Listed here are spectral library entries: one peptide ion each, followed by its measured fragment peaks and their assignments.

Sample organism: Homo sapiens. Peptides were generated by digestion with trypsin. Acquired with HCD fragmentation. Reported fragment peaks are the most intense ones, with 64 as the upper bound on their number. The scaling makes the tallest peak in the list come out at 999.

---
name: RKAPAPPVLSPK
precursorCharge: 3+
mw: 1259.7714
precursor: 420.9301
MZ: [297.197,640.402,524.329,369.231,496.335,129.102,248.671,311.194,737.453,244.165,227.150,262.668,453.293,147.113,331.197,320.704,136.076,397.244,261.679,356.242,213.152,494.299,427.279,543.349,130.086,275.676,210.025,197.128,226.155,141.102,110.071,258.107,147.076,444.281,102.055,169.134,169.097,627.397,359.720,486.273,404.145,813.467,129.066,425.299,120.081,506.323,622.388,310.212,399.282,839.515,159.091,621.383,175.071,240.097,414.584,112.087,476.290,345.722,230.113,288.684,199.181,201.123,609.363,185.092]
intensity: [999,862,656,539,495,438,335,284,277,255,231,210,167,162,148,144,141,136,135,133,126,115,111,105,102,101,100,98,95,91,89,88,82,82,80,78,69,69,68,57,51,51,50,48,47,46,45,44,43,43,43,41,38,38,37,37,35,34,34,34,33,33,33,32]
assignment: [null,"y6","b5","y7^2+","a5","y1-H2O",null,"b6^2+","y7","y2","b4^2+","b5^2+","b4","y1","y3","y6^2+",null,"int PVLS",null,"b3",null,"int PPVLS",null,"y5","y1-NH3",null,null,"int PV","y2-H2O","int AP-CO",null,null,null,"y4",null,"int PV-CO","int AP",null,"b7^2+",null,null,null,null,"a4",null,"b5-H2O","y6-H2O","int PVL",null,null,null,"b6",null,null,null,"immonium R-NH3",null,null,null,null,null,"int LS",null,"int SP"]
Match confidence: confident